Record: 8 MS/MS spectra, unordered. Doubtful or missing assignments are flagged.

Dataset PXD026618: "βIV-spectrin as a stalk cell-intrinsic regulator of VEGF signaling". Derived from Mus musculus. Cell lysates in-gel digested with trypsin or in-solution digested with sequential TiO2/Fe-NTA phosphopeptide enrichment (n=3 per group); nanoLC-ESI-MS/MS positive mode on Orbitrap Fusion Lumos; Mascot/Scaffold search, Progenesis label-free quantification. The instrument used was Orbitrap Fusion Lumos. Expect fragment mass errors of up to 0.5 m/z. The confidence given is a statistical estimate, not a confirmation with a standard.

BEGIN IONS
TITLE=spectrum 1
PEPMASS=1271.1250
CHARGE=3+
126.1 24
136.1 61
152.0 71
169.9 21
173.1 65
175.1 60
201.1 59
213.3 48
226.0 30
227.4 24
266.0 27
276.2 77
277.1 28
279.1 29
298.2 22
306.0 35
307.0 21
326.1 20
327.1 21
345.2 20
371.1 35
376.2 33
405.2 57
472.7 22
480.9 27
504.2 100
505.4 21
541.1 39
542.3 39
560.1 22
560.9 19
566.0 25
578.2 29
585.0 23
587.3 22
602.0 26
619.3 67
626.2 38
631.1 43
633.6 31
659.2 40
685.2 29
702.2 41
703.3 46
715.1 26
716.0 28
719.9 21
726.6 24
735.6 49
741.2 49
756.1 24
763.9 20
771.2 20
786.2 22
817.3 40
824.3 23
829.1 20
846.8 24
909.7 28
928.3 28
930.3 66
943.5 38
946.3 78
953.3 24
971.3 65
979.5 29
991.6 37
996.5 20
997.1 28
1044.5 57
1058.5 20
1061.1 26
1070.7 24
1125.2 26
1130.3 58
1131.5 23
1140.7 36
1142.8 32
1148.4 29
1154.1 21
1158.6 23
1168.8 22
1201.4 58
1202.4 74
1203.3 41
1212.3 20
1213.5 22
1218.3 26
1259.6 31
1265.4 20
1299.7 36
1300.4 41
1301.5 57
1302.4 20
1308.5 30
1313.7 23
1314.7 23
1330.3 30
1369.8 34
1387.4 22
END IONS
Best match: TVSTQHSTES[+79.9663]QDNDQPDYDS[+79.9663]VASDEDT[+79.9663]DVETR
Assignment confidence: 25%
Competing matches: TVS[+79.9663]TQHSTES[+79.9663]QDNDQPDYDSVASDEDT[+79.9663]DVETR, 15%; TVSTQHS[+79.9663]TES[+79.9663]QDNDQPDYDSVASDEDT[+79.9663]DVETR, 10%; TVST[+79.9663]QHSTES[+79.9663]QDNDQPDYDSVASDEDT[+79.9663]DVETR, 10%
The fragments leave the site open.
Precursor neutral mass: 3810.353 Da
Explained peaks, taking the likeliest candidate: {"y1+": 175.1, "y2+": 276.2, "y3+": 405.2, "y4+": 504.2, "y5+": 619.3, "y8+": 1044.5, "y11++": 659.2, "b2+": 201.1, "b7+": 741.2, "b9+": 971.3, "y7-H3PO4+": 817.3, "y8-H3PO4+": 946.3, "y10-H3PO4+": 1148.4, "b8-H2O+": 824.3, "b11-H3PO4++": 585.0, "a2+": 173.1, "prec-H2O+++": 1265.4, "imm(Y)": 136.1, "y4+ 13C": 505.4}

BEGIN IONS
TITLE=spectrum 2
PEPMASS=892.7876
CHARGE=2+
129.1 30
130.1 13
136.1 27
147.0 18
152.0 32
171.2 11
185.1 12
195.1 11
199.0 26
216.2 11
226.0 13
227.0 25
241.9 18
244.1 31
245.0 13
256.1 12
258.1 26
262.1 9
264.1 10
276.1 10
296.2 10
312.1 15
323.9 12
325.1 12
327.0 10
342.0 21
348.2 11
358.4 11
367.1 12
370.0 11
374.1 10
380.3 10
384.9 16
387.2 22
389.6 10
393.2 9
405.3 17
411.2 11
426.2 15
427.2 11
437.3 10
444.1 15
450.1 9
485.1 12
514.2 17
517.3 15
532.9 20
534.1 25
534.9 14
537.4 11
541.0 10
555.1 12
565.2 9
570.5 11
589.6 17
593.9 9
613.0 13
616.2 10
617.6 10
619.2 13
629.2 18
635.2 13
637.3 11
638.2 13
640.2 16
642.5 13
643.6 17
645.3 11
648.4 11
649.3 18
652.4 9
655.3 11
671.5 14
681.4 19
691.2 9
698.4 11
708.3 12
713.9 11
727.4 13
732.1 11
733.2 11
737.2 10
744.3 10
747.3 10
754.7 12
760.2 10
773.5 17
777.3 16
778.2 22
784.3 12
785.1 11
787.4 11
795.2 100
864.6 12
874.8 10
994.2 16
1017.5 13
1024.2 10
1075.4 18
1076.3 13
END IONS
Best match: AS[+79.9663]EDES[+79.9663]DLEDEEEK
Assignment confidence: 99%
Chemical formula: C63H99N15O41P2; Intensity explained: 12%; From protein: DNA replication licensing factor MCM3 (Mcm3, P25206); Precursor neutral mass: 1783.561 Da
Explained peaks: {"y1+": 147.0, "y2+": 276.1, "y4+": 534.1, "y5+": 649.3, "y6+": 778.2, "y1-H2O+": 129.1, "y9-H3PO4+": 1075.4, "b5-H3PO4+": 514.2, "y9-H3PO4+ 13C": 1076.3}

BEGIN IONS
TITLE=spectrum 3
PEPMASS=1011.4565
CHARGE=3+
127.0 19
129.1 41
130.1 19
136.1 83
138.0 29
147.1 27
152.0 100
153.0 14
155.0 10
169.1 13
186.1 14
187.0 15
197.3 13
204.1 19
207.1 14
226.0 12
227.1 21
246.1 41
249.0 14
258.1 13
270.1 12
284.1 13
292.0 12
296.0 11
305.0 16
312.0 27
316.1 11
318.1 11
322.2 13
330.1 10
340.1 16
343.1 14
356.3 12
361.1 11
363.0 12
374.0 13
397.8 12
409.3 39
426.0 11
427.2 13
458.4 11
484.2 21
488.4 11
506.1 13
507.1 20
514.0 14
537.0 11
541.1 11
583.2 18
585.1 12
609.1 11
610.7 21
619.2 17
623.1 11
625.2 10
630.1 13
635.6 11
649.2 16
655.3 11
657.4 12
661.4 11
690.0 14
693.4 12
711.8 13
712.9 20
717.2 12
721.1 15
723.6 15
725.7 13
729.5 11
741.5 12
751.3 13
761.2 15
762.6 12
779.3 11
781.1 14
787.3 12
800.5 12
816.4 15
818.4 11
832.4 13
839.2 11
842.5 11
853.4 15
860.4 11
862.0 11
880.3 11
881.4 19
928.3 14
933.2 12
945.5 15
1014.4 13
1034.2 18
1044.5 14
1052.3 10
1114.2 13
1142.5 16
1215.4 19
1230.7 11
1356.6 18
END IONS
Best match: DSHS[+79.9663]PEGSTATYHLLGPQEEGEGVLDVK
Assignment confidence: 45%
Competing matches: DSHSPEGS[+79.9663]TATYHLLGPQEEGEGVLDVK, 25%; DSHSPEGSTAT[+79.9663]YHLLGPQEEGEGVLDVK, 15%; DSHSPEGST[+79.9663]ATYHLLGPQEEGEGVLDVK, 10%
The fragments leave the site open.
From protein: Peroxisomal membrane protein PEX14 (Pex14, Q9R0A0); Precursor neutral mass: 3031.348 Da
Explained peaks, taking the likeliest candidate: {"y1+": 147.1, "y2+": 246.1, "y3+": 361.1, "y8+": 816.4, "y9+": 945.5, "y13+": 1356.6, "y16++": 860.4, "b3+": 340.1, "b4+": 507.1, "b12++": 657.4, "b13++": 725.7, "b19++": 1044.5, "y1-H2O+": 129.1, "y3-H2O+": 343.1, "b5-H3PO4+": 506.1, "b6-H3PO4++": 318.1, "b8-H3PO4+": 779.3, "b9-H3PO4+": 880.3, "b12-H3PO4+": 1215.4, "b16-H3PO4++": 818.4, "imm(Y)": 136.1}

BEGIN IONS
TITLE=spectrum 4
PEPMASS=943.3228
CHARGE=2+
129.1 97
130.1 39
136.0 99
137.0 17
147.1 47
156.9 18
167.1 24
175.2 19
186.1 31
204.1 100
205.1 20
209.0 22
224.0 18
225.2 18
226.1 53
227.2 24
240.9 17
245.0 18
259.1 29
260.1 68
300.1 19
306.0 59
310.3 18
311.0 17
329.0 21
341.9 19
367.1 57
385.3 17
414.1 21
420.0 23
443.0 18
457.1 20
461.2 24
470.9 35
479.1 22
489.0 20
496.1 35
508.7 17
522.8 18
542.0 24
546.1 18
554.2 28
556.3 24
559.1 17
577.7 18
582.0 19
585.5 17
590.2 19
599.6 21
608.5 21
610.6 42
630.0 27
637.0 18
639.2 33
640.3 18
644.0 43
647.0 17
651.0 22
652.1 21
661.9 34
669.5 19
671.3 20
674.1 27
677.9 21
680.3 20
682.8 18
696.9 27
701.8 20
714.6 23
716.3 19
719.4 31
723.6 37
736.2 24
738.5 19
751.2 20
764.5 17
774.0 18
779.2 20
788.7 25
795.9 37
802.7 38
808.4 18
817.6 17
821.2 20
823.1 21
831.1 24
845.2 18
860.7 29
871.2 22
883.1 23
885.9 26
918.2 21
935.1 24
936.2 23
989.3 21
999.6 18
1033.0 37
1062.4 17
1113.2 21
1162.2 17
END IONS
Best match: KMS[+79.9663]DDDEDDEEEYGK as its M+1 isotope
Assignment confidence: 99%
Chemical formula: C71H106N17O39PS; Intensity explained: 25%; From protein: Transcription elongation factor SPT6 (Supt6h, Q62383); Precursor neutral mass: 1884.631 Da (M+1 peak)
Explained peaks: {"y1+": 147.1, "y2+": 204.1, "y3+": 367.1, "y4+": 496.1, "b2+": 260.1, "b4+": 542.0, "y1-H2O+": 129.1, "y2-H2O+": 186.1, "b3-H3PO4+": 329.0, "b5-H3PO4+": 559.1, "b6-H3PO4+": 674.1, "b8-H3PO4+": 918.2, "b10-H3PO4+": 1162.2, "imm(Y)": 136.0}

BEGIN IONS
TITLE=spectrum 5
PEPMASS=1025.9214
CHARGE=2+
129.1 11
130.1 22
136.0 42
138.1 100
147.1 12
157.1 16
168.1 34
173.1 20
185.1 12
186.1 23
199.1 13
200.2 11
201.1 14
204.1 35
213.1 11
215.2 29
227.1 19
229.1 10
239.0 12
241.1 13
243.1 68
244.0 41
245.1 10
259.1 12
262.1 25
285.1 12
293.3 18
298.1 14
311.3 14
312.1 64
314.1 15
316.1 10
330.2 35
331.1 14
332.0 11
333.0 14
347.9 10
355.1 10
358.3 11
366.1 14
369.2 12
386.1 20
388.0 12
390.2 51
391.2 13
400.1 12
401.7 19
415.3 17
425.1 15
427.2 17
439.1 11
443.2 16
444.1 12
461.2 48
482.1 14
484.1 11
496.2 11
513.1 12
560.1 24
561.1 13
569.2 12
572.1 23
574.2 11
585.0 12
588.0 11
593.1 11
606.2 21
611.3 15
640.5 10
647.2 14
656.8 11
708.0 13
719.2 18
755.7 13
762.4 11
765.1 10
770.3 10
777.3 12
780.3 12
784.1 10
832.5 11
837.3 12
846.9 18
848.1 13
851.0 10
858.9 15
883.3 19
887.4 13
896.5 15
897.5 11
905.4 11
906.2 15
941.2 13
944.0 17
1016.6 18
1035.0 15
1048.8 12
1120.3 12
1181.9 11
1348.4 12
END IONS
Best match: LESLYS[+79.9663]DEEEESVAGADK
Assignment confidence: 95%
Chemical formula: C82H128N19O40P; Intensity explained: 29%; From protein: Solute carrier family 12 member 4 (Slc12a4, Q9JIS8); Precursor neutral mass: 2049.828 Da
Explained peaks: {"y1+": 147.1, "y2+": 262.1, "y4+": 390.2, "y5+": 461.2, "y6+": 560.1, "y7+": 647.2, "y9+": 905.4, "b2+": 243.1, "b3+": 330.2, "b4+": 443.2, "b5+": 606.2, "y1-H2O+": 129.1, "y3-NH3+": 316.1, "y9-H2O+": 887.4, "b3-H2O+": 312.1, "a2+": 215.2, "imm(Y)": 136.0, "y4+ 13C": 391.2}

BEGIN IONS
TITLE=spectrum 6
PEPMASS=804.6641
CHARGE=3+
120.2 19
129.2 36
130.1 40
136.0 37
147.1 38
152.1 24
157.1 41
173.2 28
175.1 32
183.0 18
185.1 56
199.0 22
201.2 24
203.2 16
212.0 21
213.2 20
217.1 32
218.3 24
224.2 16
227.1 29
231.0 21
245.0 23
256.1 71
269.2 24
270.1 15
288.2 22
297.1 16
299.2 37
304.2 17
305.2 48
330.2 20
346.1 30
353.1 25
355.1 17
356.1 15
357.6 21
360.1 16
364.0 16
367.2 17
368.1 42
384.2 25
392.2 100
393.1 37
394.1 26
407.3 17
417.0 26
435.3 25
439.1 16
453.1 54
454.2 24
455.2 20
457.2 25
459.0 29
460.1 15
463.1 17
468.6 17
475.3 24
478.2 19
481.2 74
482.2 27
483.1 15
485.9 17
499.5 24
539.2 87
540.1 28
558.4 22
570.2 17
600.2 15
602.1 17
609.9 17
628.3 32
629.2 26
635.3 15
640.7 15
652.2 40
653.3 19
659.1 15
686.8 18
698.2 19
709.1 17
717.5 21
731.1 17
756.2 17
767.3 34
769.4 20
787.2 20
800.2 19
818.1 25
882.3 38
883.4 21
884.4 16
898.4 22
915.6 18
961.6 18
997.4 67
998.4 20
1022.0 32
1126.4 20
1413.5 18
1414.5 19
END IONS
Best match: SSVPSGGS[+79.9663]LFGDDEDDDLFSSAK
Assignment confidence: 35%
Competing matches: SS[+79.9663]VPSGGSLFGDDEDDDLFSSAK, 30%; SSVPS[+79.9663]GGSLFGDDEDDDLFSSAK, 20%; S[+79.9663]SVPSGGSLFGDDEDDDLFSSAK, 10%
The fragments leave the site open.
From protein: WASH complex subunit 2 (Washc2, Q6PGL7); Precursor neutral mass: 2410.970 Da
Explained peaks, taking the likeliest candidate: {"y1+": 147.1, "y3+": 305.2, "y4+": 392.2, "y5+": 539.2, "y6+": 652.2, "y7+": 767.3, "y7++": 384.2, "y8+": 882.3, "y9+": 997.4, "y10+": 1126.4, "y13+": 1413.5, "b2+": 175.1, "y1-H2O+": 129.2, "b2-H2O+": 157.1, "b3-H2O+": 256.1, "b4-H2O+": 353.1, "b14-H3PO4++": 659.1, "imm(F)": 120.2, "y4+ 13C": 393.1, "y5+ 13C": 540.1, "y6+ 13C": 653.3, "y8+ 13C": 883.4, "y9+ 13C": 998.4, "y13+ 13C": 1414.5}

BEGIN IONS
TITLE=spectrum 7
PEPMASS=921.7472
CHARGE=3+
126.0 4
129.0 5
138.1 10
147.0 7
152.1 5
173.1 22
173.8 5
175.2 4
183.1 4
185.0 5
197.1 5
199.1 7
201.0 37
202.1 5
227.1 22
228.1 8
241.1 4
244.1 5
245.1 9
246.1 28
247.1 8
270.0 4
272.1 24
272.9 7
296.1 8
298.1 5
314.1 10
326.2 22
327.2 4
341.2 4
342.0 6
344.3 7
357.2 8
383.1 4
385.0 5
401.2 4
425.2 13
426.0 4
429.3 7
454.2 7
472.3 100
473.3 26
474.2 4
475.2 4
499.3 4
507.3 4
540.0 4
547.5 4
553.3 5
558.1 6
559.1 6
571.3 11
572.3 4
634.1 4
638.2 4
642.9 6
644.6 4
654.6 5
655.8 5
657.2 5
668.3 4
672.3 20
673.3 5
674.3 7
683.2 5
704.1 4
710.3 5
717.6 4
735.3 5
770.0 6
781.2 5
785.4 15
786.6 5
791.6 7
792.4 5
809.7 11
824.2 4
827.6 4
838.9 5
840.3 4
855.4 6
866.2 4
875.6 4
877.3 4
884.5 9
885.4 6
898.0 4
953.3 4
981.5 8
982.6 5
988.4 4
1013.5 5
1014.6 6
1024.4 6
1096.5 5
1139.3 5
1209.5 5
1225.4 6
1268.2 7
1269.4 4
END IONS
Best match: AEALSSLHGDDQDS[+79.9663]EDEVLTVPEVK
Assignment confidence: 95%
Chemical formula: C112H180N29O50P; Intensity explained: 43%; From protein: Cation-independent mannose-6-phosphate receptor (Igf2r, Q07113); Precursor neutral mass: 2762.220 Da
Explained peaks: {"y1+": 147.0, "y2+": 246.1, "y4+": 472.3, "y5+": 571.3, "y7+": 785.4, "y8+": 884.5, "y9+": 1013.5, "b2+": 201.0, "b3+": 272.1, "b10+": 981.5, "b11+": 1096.5, "y5-H2O+": 553.3, "a2+": 173.1, "a3+": 244.1, "y6+ or b7+": 672.3, "b15-NH3++ or b15-H2O++": 809.7, "y4+ 13C": 473.3, "y5+ 13C": 572.3, "y7+ 13C": 786.6, "b10+ 13C": 982.6}

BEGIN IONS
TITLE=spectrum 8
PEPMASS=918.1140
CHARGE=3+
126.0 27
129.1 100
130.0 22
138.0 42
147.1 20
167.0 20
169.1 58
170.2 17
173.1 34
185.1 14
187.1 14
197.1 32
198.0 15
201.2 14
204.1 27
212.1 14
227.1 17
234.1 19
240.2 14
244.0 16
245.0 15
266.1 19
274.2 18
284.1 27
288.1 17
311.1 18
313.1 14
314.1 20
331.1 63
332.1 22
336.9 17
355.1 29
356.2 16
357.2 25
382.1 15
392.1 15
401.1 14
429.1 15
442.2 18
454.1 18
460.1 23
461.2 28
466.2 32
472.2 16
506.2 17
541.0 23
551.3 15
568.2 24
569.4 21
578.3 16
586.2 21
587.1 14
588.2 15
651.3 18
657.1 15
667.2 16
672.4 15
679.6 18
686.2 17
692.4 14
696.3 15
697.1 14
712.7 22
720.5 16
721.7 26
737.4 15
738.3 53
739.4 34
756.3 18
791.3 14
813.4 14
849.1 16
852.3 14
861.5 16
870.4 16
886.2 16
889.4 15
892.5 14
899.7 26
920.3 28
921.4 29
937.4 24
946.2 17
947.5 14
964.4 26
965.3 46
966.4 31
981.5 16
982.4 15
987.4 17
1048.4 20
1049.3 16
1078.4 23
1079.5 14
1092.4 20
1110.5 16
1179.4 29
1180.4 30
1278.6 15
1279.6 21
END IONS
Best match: unidentified
Precursor neutral mass: 2751.320 Da